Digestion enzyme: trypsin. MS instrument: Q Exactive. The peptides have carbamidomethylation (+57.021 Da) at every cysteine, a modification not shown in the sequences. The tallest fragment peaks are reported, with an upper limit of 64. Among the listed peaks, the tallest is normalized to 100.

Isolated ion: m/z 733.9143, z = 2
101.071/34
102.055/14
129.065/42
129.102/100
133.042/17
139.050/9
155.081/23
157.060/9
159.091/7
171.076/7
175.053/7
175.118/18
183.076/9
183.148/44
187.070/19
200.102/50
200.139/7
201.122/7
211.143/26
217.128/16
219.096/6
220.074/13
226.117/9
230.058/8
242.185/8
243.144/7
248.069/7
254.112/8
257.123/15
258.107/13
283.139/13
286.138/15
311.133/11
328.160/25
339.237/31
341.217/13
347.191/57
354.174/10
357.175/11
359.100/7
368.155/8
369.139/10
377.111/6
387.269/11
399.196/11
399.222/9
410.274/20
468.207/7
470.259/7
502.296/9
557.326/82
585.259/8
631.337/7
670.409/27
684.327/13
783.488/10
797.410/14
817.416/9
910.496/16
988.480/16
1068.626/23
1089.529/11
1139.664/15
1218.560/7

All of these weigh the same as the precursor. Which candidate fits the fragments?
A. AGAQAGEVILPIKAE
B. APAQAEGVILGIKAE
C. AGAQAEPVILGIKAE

Result: A, AGAQAGEVILPIKAE. b and y ions with a match: 15 for A, 2 for B and 8 for C.

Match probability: 0.99
Fragment assignments: a2 (101.071), imm E (102.055), b2 (129.065), LP-28 internal (183.148), GE internal (187.070), b3 (200.102), KA internal (200.139), LP internal (211.143), y2 (219.096), IK internal (242.185), GAQ internal (257.123), AGE internal (258.107), GEV internal (286.138), b4-17 (311.133), b4 (328.160), PIK internal (339.237), y3 (347.191), AGEV internal (357.175), b5 (399.196), GEVI internal (399.222), PIKA internal (410.274), y5 (557.326), b7 (585.259), y6 (670.409), b8 (684.327), y7 (783.488), b9 (797.410), b10 (910.496), y10 (1068.626), y11 (1139.664)